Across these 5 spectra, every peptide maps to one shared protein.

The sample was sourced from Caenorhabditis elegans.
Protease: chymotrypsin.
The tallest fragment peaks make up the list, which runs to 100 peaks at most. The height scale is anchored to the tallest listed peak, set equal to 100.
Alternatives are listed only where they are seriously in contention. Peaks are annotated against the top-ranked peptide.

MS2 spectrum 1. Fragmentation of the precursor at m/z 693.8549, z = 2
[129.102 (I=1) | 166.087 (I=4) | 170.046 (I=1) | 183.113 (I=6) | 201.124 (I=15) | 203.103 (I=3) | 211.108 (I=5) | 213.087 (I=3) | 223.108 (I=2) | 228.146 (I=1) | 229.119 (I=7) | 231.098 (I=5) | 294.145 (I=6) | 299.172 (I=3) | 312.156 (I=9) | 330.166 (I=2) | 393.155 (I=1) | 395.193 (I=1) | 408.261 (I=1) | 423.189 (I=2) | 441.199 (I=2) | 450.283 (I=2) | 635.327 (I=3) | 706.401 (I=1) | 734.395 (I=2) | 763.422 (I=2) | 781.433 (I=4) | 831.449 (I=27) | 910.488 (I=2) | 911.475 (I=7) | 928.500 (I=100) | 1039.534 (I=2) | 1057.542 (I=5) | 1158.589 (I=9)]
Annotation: y1 +F = 166.087, y2 +G = 223.108, y6 = 635.327, y7 +V = 734.395, y8 +P = 831.449, y9 +P = 928.500, y10 +E = 1057.542, y11 +T = 1158.589, b2 +EV = 229.119, b3 +T = 330.166, y9-NH3 = 911.475, y10-H2O = 1039.534, b2-H2O = 211.108, b3-H2O = 312.156, b4-H2O = 441.199, a2 = 201.124, TE-CO internal = 203.103, TE-H2O internal = 213.087, TE internal = 231.098, PPVR internal = 450.283
Proposed sequence: EVTEPPVRQAGGF (0.99)

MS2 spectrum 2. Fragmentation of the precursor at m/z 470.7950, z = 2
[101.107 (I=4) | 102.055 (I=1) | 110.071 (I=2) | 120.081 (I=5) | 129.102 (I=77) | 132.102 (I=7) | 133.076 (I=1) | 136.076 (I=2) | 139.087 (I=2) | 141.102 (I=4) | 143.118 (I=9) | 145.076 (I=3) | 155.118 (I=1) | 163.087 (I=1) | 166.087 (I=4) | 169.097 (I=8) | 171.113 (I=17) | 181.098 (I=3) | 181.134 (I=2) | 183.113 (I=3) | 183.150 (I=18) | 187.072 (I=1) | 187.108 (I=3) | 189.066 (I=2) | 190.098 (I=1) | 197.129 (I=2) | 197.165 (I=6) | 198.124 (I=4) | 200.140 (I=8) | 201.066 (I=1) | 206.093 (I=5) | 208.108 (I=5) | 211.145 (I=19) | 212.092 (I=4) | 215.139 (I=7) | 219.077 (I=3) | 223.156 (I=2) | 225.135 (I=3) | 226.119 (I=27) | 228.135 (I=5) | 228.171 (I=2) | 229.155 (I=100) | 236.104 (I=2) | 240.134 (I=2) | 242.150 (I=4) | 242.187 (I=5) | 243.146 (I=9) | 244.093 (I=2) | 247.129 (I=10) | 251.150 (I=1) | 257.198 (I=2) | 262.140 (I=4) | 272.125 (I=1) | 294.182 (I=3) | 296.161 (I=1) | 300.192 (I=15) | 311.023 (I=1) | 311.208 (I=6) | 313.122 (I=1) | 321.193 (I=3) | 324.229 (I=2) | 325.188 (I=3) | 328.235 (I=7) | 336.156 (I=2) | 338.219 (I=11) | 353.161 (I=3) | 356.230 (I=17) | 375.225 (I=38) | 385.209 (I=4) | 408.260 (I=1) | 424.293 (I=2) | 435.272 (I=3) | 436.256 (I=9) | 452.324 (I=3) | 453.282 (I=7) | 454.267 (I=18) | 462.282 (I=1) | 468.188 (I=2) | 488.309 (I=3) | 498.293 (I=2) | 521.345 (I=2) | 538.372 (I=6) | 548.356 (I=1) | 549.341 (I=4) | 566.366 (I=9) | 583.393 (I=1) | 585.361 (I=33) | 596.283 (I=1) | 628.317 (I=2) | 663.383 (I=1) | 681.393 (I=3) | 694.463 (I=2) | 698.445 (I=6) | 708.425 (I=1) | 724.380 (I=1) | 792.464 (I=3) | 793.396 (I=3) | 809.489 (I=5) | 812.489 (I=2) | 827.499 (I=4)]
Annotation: y1 +L = 132.102, y2 +D = 247.129, y3 +K = 375.225, y4 +I = 488.309, y5 +P = 585.361, y6 +I = 698.445, y7 +N = 812.489, b2 +KN = 243.146, b3 +I = 356.230, b4 +P = 453.282, b5 +I = 566.366, b6 +K = 694.463, b7 +D = 809.489, b2-H2O = 225.135, b2-NH3 = 226.119, b3-H2O = 338.219, b4-H2O = 435.272, b4-NH3 = 436.256, b5-H2O = 548.356, b5-NH3 = 549.341, b7-NH3 = 792.464, a1 = 101.107, a3 = 328.235, a5 = 538.372, precursor-NH3 2+ = 462.282, IPI internal = 324.229, NIP internal = 325.188, IPIK internal = 452.324, PIKD internal = 454.267
Proposed sequence: KNIPIKDL (0.99)

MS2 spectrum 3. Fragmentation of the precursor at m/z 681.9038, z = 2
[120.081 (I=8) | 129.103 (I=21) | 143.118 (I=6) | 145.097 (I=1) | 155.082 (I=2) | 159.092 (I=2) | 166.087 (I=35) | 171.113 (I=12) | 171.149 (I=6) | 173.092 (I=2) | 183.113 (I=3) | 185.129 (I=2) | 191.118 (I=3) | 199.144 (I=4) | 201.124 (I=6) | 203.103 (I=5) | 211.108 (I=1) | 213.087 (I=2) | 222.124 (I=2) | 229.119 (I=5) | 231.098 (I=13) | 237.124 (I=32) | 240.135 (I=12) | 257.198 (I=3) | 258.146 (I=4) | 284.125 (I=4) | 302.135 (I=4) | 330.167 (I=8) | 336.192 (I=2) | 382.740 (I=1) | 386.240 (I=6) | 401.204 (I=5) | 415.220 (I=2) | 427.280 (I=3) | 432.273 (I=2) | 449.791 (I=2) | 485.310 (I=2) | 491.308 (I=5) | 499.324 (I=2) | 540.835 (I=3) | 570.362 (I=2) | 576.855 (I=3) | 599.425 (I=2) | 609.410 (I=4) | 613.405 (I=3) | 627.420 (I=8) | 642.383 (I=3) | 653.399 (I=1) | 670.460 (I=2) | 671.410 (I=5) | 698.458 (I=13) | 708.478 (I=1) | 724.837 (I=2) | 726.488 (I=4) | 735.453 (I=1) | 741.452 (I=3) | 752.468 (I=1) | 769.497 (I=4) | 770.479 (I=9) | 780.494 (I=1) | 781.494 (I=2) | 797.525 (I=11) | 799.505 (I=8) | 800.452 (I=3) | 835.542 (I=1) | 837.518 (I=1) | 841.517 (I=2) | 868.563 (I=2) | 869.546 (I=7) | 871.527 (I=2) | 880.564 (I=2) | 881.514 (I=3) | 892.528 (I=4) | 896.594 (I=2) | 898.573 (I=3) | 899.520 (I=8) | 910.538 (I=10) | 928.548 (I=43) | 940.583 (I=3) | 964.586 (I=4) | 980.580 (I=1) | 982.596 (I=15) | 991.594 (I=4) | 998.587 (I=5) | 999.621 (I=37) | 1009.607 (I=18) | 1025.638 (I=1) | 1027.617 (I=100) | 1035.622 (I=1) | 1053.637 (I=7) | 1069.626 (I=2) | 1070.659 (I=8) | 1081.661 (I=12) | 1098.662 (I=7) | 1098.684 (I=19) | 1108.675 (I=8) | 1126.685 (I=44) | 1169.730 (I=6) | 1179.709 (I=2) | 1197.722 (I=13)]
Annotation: y1 +F = 166.087, y2 +A = 237.124, y3 +V = 336.192, b2 +KE = 258.146, b3 +K = 386.240, b5 +KL = 627.420, b6 +A = 698.458, b7 +T = 799.505, b8 +E = 928.548, b9 +V = 1027.617, b10 +V = 1126.685, b11 +A = 1197.722, b2-H2O = 240.135, b5-H2O = 609.410, b7-H2O = 781.494, b8-H2O = 910.538, b9-H2O = 1009.607, b10-H2O = 1108.675, b11-H2O = 1179.709, a5 = 599.425, a6 = 670.460, a9 = 999.621, a10 = 1098.684, a11 = 1169.730, VA-CO internal = 143.118, AT-CO internal = 145.097, AT-H2O internal = 155.082, VA internal = 171.113, VV-CO internal = 171.149, AT internal = 173.092, LA internal = 185.129, VV internal = 199.144, EV-CO internal = 201.124, TE-CO internal = 203.103, EV-H2O internal = 211.108, TE-H2O internal = 213.087, EV internal = 229.119, TE internal = 231.098, KK internal = 257.198, ATE-H2O internal = 284.125, ATE internal = 302.135, TEV internal = 330.167, ATEV internal = 401.204, LATE internal = 415.220, EKKL internal = 499.324, immonium F = 120.081
Proposed sequence: KEKKLATEVVAF (0.99)

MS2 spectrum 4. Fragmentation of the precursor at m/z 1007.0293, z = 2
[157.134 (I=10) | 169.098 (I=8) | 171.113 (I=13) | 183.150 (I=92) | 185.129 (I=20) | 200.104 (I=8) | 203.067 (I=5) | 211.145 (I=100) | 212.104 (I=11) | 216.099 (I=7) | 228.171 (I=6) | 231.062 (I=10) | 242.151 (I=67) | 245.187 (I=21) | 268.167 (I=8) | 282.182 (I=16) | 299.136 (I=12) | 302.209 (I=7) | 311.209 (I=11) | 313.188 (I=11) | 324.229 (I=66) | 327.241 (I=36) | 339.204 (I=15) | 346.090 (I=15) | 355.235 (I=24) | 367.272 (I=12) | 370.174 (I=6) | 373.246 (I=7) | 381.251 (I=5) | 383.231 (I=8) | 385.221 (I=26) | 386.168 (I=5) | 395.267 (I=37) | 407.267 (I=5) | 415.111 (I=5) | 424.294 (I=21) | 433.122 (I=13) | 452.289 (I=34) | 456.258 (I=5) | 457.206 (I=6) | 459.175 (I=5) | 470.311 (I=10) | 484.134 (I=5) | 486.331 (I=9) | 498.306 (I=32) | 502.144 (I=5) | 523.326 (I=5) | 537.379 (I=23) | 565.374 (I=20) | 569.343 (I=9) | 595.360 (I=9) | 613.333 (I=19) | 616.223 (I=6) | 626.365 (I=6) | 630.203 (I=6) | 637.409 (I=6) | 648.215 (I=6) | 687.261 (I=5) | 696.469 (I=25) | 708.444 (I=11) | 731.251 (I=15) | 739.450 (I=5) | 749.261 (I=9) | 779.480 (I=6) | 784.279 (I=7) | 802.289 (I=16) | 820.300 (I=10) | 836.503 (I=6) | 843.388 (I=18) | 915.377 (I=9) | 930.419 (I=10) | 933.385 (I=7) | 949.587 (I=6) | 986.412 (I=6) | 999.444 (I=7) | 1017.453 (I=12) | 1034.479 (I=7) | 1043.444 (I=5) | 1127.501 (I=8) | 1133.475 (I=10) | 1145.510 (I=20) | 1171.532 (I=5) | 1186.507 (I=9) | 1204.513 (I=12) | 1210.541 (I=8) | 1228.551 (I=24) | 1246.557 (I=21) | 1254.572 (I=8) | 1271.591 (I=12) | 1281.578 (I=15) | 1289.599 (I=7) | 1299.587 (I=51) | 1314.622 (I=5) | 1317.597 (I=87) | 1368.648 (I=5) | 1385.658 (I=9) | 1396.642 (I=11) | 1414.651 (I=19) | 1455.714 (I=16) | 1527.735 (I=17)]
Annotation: y2 +LL = 245.187, y3 +G = 302.209, y4 +A = 373.246, y5 +L = 486.331, y7 +PI = 696.469, b4 = 385.221, b5 +I = 498.306, b6 +D = 613.333, b8 +DD = 843.388, b9 +S = 930.419, b10 +S = 1017.453, b11 +Q = 1145.510, b12 +T = 1246.557, b13 +A = 1317.597, b14 +P = 1414.651, b15 +I = 1527.735, y4-H2O = 355.235, b2-NH3 = 169.098, b10-H2O = 999.444, b11-H2O = 1127.501, b12-H2O = 1228.551, b13-H2O = 1299.587, b14-H2O = 1396.642, a5 = 470.311, a13 = 1289.599, LAG internal = 242.151, API internal = 282.182, QAI internal = 313.188, PIL internal = 324.229, DDD internal = 346.090, TAPI internal = 383.231, APIL internal = 395.267, DDDS internal = 433.122, PILAG internal = 452.289, IDDD internal = 459.175, PILAGL internal = 565.374
Proposed sequence: GKQAIDDDSSQTAPILAGLL (0.99)

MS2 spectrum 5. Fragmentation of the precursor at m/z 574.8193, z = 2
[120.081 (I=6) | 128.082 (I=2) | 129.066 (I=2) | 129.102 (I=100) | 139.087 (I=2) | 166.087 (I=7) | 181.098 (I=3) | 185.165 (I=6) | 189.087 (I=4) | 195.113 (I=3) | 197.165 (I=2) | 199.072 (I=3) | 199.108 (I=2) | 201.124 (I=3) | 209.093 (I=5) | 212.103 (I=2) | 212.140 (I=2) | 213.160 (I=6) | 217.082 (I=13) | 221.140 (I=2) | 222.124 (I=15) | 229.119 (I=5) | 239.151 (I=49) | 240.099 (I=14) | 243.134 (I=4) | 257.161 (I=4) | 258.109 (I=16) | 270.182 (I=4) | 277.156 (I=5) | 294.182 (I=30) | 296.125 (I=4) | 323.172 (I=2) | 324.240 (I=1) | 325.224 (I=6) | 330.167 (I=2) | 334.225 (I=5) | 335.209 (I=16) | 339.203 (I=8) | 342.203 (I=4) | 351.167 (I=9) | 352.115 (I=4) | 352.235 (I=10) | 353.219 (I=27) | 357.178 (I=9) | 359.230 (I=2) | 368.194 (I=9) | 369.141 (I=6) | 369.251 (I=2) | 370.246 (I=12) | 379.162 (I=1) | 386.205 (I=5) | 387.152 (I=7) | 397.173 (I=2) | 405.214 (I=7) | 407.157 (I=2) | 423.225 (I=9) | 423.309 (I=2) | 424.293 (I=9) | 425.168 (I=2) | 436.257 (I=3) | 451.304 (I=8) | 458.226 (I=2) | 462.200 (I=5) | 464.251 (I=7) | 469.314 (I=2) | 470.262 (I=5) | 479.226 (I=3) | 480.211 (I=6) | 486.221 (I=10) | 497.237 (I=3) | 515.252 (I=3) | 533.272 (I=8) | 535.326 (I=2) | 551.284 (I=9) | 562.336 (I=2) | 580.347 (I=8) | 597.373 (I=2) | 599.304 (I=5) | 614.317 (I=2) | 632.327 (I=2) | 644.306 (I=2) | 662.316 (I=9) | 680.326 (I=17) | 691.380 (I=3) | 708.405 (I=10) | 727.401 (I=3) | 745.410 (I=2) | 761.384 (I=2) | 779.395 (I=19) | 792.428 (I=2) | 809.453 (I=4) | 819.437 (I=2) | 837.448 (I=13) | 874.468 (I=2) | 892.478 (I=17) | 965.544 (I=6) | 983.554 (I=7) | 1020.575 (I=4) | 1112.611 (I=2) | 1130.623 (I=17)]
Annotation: y1 +F = 166.087, y2 +K = 294.182, y3 +E = 423.225, y4 +Q = 551.284, y5 +E = 680.326, y6 +V = 779.395, y7 +I = 892.478, y8 +K = 1020.575, b2 +QK = 257.161, b3 +I = 370.246, b4 +V = 469.314, b8 = 983.554, y2-NH3 = 277.156, y3-H2O = 405.214, y4-H2O = 533.272, y5-H2O = 662.316, y6-H2O = 761.384, y7-H2O = 874.468, b2-H2O = 239.151, b3-H2O = 352.235, b3-NH3 = 353.219, b4-H2O = 451.304, b5-H2O = 580.347, b6-H2O = 708.405, b7-H2O = 837.448, b8-H2O = 965.544, IV-CO internal = 185.165, VE-CO internal = 201.124, IV internal = 213.160, VE internal = 229.119, EQ-H2O internal = 240.099, EQ internal = 258.109, IVE internal = 342.203, VEQ internal = 357.178, QEK-H2O internal = 368.194, EQE-H2O internal = 369.141, QEK internal = 386.205, EQE internal = 387.152, IVEQ internal = 470.262, VEQE internal = 486.221, immonium F = 120.081
Proposed sequence: QKIVEQEKF (0.99)

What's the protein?
Electron transfer flavoprotein subunit beta (etfb-1, Q9TXI4).

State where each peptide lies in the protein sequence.
KEKKLATEVVAF (50-61), QKIVEQEKF (106-114), GKQAIDDDSSQTAPILAGLL (120-139), KNIPIKDL (205-212), EVTEPPVRQAGGF (224-236).

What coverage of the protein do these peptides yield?
24%, that is 62 of 255 residues.